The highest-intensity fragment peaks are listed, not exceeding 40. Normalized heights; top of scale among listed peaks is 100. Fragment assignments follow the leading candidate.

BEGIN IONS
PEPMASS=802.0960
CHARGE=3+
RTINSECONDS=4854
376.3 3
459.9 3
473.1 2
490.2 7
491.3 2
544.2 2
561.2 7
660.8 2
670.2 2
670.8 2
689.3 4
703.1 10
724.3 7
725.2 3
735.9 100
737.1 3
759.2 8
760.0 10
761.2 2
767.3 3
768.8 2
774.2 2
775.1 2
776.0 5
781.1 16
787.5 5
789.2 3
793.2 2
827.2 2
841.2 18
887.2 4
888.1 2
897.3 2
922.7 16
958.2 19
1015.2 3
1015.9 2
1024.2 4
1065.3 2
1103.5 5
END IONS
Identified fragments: y_1 at 376.3, y_2 at 490.2, y_3 at 561.2, y_4 at 724.3, y_5 at 887.2, y_11++ at 787.5, b_9++ at 703.1, b_10++ at 759.2, b_11++ at 841.2, b_12++ at 922.7, b_13++ at 958.2, b_14++ at 1015.2, y_2 13C at 491.3, y_4 13C at 725.2, y_5 13C at 888.1
Suggested sequence: [+229.1629]-H[+57.0215]PYFYAPELLYYANK[+229.1629] (moderate)
Observed mass: 2403.266 Da

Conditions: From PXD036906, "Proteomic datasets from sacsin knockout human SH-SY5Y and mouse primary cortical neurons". Source organism: Mus musculus. Proteins were proteolysed with trypsin. Note that fragmentation was by CID. Fragment masses are of low resolution, good to about 0.5 m/z.